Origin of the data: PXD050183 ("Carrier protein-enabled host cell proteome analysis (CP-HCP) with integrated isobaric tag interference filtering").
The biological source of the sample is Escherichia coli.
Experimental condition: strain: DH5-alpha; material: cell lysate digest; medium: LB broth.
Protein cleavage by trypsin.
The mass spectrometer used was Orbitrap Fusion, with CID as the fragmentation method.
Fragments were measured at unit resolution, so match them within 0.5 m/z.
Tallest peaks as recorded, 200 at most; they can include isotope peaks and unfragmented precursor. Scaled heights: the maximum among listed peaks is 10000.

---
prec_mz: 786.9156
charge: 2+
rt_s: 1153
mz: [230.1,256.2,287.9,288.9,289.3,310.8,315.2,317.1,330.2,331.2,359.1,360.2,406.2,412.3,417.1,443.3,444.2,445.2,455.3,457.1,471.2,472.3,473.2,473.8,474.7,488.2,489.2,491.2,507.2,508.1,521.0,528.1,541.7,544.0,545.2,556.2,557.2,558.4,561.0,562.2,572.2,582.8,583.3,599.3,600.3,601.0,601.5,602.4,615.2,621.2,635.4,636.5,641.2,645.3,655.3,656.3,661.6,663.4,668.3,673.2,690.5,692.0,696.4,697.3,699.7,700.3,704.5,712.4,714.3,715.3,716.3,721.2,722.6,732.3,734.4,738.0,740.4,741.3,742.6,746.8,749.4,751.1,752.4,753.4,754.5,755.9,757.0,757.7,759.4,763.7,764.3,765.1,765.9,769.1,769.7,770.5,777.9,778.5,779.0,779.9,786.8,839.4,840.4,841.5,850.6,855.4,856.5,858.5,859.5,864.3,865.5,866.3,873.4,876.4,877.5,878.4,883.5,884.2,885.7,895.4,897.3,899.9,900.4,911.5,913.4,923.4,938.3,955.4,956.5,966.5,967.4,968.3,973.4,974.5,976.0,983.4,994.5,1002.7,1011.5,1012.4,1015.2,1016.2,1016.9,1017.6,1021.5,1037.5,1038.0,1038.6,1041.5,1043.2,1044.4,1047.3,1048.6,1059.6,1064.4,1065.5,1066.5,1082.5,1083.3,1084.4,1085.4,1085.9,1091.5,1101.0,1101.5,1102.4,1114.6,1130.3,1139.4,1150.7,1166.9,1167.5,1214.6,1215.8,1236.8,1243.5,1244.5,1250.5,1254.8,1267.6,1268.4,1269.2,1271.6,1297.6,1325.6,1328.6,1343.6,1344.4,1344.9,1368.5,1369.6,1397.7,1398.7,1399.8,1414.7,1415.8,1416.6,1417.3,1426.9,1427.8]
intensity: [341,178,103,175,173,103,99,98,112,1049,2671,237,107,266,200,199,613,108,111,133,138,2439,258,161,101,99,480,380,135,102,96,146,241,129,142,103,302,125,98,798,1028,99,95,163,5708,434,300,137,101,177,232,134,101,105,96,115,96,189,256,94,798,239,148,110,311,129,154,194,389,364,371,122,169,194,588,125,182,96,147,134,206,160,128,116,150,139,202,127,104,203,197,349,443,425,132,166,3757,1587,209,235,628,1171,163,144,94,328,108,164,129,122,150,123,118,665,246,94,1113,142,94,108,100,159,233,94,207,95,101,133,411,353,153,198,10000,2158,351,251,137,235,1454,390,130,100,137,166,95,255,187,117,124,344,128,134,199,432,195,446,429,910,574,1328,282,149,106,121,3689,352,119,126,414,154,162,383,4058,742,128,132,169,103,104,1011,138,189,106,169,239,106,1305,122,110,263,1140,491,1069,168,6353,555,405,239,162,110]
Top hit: [+229.1629]-EIQPWQAGQMR
Match confidence: 99%
Modifications: a TMT 6/10/11-plex tag on the N-terminus; Molecular formula: C66[13C]4H110N19[15N]O19S; Theoretical neutral mass: 1571.8081 Da; Error: +5.4 ppm; Cleavages seen: 10 of 10; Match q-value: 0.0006; Observed mass: 1571.817 Da; Stretches of unproven order: none
Peak annotations:
ion	m/z
a1	331.2
b1	359.1
b1 isotope	360.2
a2	444.2
b2	472.3
y4	491.2
y5	562.2
a3	572.2
b3	600.3
precursor-H2O++	777.9
y7	876.4
y7 isotope	877.5
b5	883.5
y8	973.4
y8 isotope	974.5
b6	1011.5
b6 isotope	1012.4
b7-NH3	1065.5
b7	1082.5
y9-NH3	1084.4
y9-NH3 isotope	1085.4
y9	1101.5
y9 isotope	1102.4
b8	1139.4
y10	1214.6
y10 isotope	1215.8
b9	1267.6
b9 isotope	1268.4
b10	1398.7
b10 isotope	1399.8